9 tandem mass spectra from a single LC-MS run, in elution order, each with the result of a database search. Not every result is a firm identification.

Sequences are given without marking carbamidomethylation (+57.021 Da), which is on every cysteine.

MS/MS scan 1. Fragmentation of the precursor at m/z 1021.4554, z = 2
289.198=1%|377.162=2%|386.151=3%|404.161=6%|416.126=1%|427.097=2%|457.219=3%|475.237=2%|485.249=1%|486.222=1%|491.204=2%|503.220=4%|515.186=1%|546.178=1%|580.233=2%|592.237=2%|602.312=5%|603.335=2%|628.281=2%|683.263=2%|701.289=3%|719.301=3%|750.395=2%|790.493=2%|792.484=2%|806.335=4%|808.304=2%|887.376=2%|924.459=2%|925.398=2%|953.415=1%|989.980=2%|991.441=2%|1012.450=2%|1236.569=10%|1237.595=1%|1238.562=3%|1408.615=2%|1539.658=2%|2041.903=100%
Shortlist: {"GCSVVSESPADM[Oxidation]GFGDAAIR": "60%"}
Peaks accounted for: 2041.90: precursor, 1236.57: y12, 404.16: b4, 806.34: b8, 503.22: b5, 701.29: b7-H2O, 386.15: b4-H2O, 719.30: b7, 1012.45: precursor-H2O²⁺, 1539.66: y15

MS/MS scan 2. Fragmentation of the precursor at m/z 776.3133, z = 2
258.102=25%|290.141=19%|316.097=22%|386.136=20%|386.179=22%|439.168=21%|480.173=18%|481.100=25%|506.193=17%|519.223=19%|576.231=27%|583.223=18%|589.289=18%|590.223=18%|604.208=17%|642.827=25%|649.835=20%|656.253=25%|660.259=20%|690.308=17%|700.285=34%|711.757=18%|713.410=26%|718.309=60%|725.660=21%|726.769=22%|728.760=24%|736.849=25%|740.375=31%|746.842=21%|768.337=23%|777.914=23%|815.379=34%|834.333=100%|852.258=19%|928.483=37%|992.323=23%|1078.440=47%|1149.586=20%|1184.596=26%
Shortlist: {"GTDEAPFPAEGMSGGE": "60%"}
Peaks accounted for: 834.33: y9, 718.31: b7, 1078.44: y11, 700.29: b7-H2O, 480.17: y5, 690.31: a7

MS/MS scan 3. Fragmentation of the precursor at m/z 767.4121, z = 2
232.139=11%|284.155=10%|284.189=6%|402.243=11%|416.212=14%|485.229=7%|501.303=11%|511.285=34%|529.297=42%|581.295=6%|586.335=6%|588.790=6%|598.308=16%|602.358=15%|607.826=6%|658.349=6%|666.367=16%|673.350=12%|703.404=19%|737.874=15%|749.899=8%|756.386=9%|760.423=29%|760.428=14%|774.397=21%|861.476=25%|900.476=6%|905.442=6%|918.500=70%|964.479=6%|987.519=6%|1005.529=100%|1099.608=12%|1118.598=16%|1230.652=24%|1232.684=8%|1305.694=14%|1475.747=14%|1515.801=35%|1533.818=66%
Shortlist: {"TTVNLSGTGTSLGIGR": "99%"}
Elemental formula: C63H112N20O24
Explained intensity: 69%
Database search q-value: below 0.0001
Peaks accounted for: 1005.53: y11, 918.50: y10, 1533.82: precursor, 529.30: b5, 511.29: b5-H2O, 861.48: y9, 774.40: b8, 703.40: y7, 666.37: y14²⁺, 1118.60: y12, 602.36: y6, 760.43: y8, 416.21: b4, 673.35: b7, 402.24: y4, 501.30: a5, 232.14: y2, 756.39: b8-H2O, 987.52: y11-H2O, 900.48: y10-H2O, 607.83: y13-H2O²⁺

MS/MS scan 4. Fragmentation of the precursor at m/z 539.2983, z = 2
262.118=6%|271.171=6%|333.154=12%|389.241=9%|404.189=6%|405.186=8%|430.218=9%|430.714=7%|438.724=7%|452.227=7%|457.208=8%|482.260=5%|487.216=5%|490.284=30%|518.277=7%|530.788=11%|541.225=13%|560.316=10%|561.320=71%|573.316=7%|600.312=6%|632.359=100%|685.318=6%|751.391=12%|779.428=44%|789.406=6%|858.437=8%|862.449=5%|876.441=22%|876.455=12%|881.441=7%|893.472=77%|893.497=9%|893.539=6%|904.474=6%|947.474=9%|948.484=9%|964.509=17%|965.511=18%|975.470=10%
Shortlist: {"LANFAATLEK": "99%"}
Elemental formula: C49H80N12O15
Explained intensity: 71%
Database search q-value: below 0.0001
Peaks accounted for: 632.36: y6, 893.47: y8, 561.32: y5, 779.43: y7, 490.28: y4, 876.44: y8-NH3, 965.51: y9 iso1, 964.51: y9, 333.15: int. ANF, 530.79: precursor-NH3²⁺, 948.48: y9-NH3 iso1, 947.47: y9-NH3, 389.24: y3, 438.72: y8-NH3²⁺, 262.12: int. NF, 404.19: int. ANFA

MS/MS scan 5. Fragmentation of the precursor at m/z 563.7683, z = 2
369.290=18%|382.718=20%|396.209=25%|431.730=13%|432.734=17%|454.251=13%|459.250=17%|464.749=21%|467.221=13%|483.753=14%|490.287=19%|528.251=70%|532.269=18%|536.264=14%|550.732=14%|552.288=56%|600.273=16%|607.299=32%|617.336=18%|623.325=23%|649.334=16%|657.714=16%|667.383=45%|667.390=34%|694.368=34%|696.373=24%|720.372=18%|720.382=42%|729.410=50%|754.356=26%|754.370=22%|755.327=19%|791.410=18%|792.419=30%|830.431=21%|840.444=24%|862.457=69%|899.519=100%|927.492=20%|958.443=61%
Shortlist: {"APGFPHLAAMD": "99%"}
Elemental formula: C51H75N13O14S
Explained intensity: 32%
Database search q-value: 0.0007
Peaks accounted for: 528.25: y10²⁺, 862.46: b9, 958.44: y9, 720.38: b7, 607.30: b6, 754.36: y7, 396.21: b8²⁺, 791.41: b8, 536.26: int. PGFPH, 431.73: b9²⁺

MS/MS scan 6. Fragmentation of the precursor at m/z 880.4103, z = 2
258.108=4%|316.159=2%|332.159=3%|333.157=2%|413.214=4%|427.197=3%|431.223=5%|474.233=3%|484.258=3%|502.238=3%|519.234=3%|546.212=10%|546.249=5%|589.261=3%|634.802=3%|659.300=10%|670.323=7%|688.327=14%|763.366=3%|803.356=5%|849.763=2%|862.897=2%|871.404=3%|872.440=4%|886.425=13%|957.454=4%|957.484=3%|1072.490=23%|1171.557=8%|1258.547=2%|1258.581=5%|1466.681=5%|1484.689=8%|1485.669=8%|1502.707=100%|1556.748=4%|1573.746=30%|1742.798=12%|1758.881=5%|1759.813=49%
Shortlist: {"GEAPFSVDANLLHSSSE": "99%"}
Elemental formula: C75H114N20O29
Explained intensity: 78%
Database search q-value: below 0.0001
Peaks accounted for: 1502.71: y14, 1759.81: precursor, 1573.75: y15, 1072.49: y10, 688.33: b7, 886.43: y8, 659.30: y6, 546.21: y5, 1484.69: y14-H2O, 1171.56: y11, 670.32: b7-H2O, 1258.58: y12, 803.36: b8, 258.11: b3, 957.45: y9, 589.26: b6, 871.40: precursor-H2O²⁺, 763.37: b15²⁺, 332.16: int. PFS

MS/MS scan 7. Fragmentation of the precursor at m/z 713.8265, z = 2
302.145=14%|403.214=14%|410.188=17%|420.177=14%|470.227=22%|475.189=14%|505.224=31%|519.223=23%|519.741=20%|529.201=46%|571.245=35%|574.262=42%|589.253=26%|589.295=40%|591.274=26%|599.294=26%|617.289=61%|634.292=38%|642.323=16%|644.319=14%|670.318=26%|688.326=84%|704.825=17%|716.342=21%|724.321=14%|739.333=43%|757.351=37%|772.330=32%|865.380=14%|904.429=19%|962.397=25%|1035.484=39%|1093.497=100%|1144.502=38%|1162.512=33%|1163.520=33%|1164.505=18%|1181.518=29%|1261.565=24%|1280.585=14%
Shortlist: {"VTDGPFASFNGSVE": "85%"}
Elemental formula: C63H91N15O23
Explained intensity: 53%
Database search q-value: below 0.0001
Peaks accounted for: 1093.50: b11, 688.33: b7, 617.29: b6, 739.33: y7, 589.30: a6, 634.29: y6-H2O, 757.35: b8-H2O, 1162.51: b12-H2O, 1163.52: b12-NH3, 505.22: y5, 599.29: b6-H2O, 670.32: b7-H2O, 1261.57: b13-H2O, 470.23: b5, 904.43: b9-H2O, 704.83: precursor-H2O²⁺

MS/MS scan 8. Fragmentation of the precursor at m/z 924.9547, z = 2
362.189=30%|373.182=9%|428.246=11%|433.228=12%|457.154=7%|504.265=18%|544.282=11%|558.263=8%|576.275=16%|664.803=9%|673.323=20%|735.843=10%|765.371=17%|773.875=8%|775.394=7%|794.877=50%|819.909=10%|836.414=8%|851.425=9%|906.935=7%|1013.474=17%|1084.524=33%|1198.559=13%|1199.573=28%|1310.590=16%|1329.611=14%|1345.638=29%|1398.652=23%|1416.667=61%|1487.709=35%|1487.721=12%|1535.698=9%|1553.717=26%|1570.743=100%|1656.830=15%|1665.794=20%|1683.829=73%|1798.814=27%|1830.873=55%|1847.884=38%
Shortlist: {"AKLDDNQDLANFAATLE": "99%"}
Elemental formula: C79H125N21O30
Explained intensity: 63%
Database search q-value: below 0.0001
Peaks accounted for: 1570.74: b15-H2O, 1683.83: b16-H2O, 1416.67: b13, 794.88: b15²⁺, 1487.71: b14, 1084.52: b10, 362.19: y3, 1345.64: b12, 1398.65: b13-H2O, 673.32: b12²⁺, 504.27: y5, 1013.47: b9, 765.37: y7, 1198.56: b11, 433.23: y4, 428.25: b4, 735.84: b14-NH3²⁺, 664.80: b12-NH3²⁺, 851.43: b16²⁺, 836.41: y8

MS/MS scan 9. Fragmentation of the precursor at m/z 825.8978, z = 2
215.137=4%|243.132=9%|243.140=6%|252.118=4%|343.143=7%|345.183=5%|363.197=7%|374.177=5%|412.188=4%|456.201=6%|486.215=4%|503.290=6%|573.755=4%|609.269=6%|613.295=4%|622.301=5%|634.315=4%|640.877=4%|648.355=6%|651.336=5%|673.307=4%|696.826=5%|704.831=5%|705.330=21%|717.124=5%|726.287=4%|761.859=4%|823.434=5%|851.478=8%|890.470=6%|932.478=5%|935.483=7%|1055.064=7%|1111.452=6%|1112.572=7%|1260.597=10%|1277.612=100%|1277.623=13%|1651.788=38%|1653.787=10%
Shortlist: {"IEMPNMNGIDFLEK": "75%"}
Peaks accounted for: 1277.62: y11, 1260.60: y11-NH3, 243.13: b2, 935.48: y8, 374.18: b3, 651.34: y5, 704.83: y12²⁺, 634.32: y5-NH3, 215.14: a2

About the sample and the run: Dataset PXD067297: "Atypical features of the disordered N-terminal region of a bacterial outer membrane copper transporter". Sample organism: Caulobacter vibrioides NA1000. Caulobacter vibrioides strains with mutated or truncated PcoB (outer membrane copper transporter) and PcoA were compared by proteomics of periplasmic/outer membrane fractions. The study asks how the PcoB N-terminal domain affects PcoA and PcoB abundance and stability. Periplasmic/OM extraction with Zwittergent, FASP digestion with trypsin or trypsin/Glu-C, nanoElute C18 column, timsTOF Pro PASEF, Mascot search. Sample conditions: strain: NA1000; medium: PYE. Cleaved with trypsin. The instrument was timsTOF Pro.